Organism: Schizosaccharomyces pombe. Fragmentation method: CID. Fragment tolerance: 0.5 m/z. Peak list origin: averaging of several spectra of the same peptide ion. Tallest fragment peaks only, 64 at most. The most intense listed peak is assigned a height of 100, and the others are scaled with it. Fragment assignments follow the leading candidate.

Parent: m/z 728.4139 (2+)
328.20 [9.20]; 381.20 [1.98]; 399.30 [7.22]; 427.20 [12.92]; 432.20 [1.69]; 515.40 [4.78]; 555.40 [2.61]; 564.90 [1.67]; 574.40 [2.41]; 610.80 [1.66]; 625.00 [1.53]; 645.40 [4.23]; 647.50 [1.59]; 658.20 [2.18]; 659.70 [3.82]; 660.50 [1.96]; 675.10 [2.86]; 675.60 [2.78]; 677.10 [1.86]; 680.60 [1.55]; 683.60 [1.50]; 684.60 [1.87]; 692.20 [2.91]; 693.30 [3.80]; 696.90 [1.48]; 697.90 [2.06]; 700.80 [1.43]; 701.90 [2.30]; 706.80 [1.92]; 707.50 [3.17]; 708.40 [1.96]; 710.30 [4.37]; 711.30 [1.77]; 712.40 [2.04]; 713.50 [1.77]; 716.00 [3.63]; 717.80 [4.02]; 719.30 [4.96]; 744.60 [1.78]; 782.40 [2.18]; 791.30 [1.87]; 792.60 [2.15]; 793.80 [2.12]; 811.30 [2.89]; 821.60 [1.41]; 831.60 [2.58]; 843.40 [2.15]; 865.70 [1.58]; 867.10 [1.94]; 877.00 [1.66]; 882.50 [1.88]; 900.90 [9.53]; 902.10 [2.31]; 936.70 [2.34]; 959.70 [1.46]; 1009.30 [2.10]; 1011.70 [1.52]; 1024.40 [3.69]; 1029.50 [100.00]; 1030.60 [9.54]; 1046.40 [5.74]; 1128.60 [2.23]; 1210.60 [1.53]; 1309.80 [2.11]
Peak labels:
y5: 574.40
y6: 645.40
y8: 831.60
y10: 1029.50
y10(2+): 515.40
y11: 1128.60
b3: 328.20
b4: 427.20
b7: 712.40
b8: 811.30
b11: 1024.40
b13: 1309.80
a4: 399.30
y10 isotope: 1030.60
Assignment: VDLVPTSVAAAWVK
Estimated probability: 99%
Explained intensity: 58%
Taxon: Schizosaccharomyces pombe
Stretches of unproven order: V1-L3, P5-T6, W12-V13